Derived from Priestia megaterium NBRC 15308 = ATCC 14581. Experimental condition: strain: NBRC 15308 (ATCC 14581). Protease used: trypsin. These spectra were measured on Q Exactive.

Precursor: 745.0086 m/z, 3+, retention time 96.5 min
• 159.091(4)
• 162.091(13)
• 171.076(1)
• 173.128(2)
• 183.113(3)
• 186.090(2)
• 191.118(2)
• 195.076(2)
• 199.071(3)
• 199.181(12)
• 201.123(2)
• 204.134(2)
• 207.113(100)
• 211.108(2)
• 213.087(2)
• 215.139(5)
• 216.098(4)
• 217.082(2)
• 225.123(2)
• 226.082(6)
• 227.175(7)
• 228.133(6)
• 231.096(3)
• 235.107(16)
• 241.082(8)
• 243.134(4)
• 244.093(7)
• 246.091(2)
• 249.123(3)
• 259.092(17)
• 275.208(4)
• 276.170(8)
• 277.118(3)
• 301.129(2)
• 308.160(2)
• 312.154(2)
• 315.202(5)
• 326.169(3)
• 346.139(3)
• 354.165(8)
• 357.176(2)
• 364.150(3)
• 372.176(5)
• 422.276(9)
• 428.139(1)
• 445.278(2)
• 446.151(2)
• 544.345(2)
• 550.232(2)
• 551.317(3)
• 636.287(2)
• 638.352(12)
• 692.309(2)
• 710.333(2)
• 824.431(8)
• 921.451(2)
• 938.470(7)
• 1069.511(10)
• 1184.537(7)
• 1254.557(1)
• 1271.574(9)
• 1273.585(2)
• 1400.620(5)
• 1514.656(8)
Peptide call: SFEELLNESDMNWSEFKK - 99%
PTMs: none
Theoretical neutral mass: 2232.0045 Da
Precursor mass error: -0.2 ppm
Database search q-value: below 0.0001
Source protein: DUF3886 domain-containing protein (BG04_1321, A0A0B6AHS8)
Position in protein: 65-82
Explained peaks: 275.208 y2 +KK; 422.276 y3 +F; 551.317 y4 +E; 638.352 y5 +S; 824.431 y6 +W; 938.470 y7 +N; 1069.511 y8 +M; 1184.537 y9 +D; 1271.574 y10 +S; 636.287 y10++; 1400.620 y11 +E; 1514.656 y12 +N; 235.107 b2 +SF; 364.150 b3 +E; 921.451 y7-NH3; 1254.557 y10-NH3; 346.139 b3-H2O; 207.113 a2; 199.071 ES-H2O internal; 199.181 LL-CO internal; 215.139 EL-CO internal; 216.098 NE-CO internal; 217.082 ES internal; 225.123 EL-H2O internal; 226.082 NE-H2O internal; 227.175 LL internal; 228.133 LN internal; 231.096 EE-CO internal; 241.082 EE-H2O internal; 243.134 EL internal; 244.093 NE internal; 246.091 MN internal; 249.123 FE-CO internal; 259.092 EE internal; 276.170 FK internal; 277.118 FE internal; 301.129 NW internal; 354.165 EEL-H2O internal; 357.176 LNE internal; 372.176 EEL internal; 446.151 NESD internal; 550.232 WSEF internal; 159.091 immonium W